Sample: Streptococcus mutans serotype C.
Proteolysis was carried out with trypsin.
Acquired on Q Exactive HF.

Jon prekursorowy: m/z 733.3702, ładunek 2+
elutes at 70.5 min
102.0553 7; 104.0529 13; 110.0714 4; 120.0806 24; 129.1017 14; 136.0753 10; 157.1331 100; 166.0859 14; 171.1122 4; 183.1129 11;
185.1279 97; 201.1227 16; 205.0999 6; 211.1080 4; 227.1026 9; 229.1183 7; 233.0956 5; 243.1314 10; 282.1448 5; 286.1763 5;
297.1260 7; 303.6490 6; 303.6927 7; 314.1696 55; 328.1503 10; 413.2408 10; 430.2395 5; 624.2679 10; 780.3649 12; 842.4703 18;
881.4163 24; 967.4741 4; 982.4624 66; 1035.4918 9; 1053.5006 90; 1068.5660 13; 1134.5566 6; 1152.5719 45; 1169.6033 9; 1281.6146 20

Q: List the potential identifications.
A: ALEVATTRPETMF
How sure: 99%
Lower-ranked matches: none in contention

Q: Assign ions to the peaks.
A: E immonium 102.0553 | M immonium 104.0529 | F immonium 120.0806 | a2 157.1331 | y1 166.0859 | internal VA 171.1122 | b2 185.1279 | internal EV-CO 201.1227 | internal TM-CO 205.0999 | internal EV-H2O 211.1080 | internal PE 227.1026 | internal EV 229.1183 | internal TM 233.0956 | internal LE 243.1314 | a3 286.1763 | y2 297.1260 | b3 314.1696 | internal PET 328.1503 | b4 413.2408 | internal ATTR 430.2395 | y5 624.2679 | y6 780.3649 | b8 842.4703 | y7 881.4163 | y8 982.4624 | y9-H2O 1035.4918 | y9 1053.5006 | b10 1068.5660 | y10-H2O 1134.5566 | y10 1152.5719 | b11 1169.6033 | y11 1281.6146

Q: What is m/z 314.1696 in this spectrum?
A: The ion b3 accounts for m/z 314.1696: the first 3 residues (ALE), charge 1+.

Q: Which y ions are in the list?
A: y1, y2, y5, y6, y7, y8, y9, y10 and y11.

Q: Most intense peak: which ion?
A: The signal at m/z 157.1331 is annotated a2: the first 2 residues (AL), charge 1+, minus CO.

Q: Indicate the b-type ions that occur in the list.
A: b2, b3, b4, b8, b10 and b11.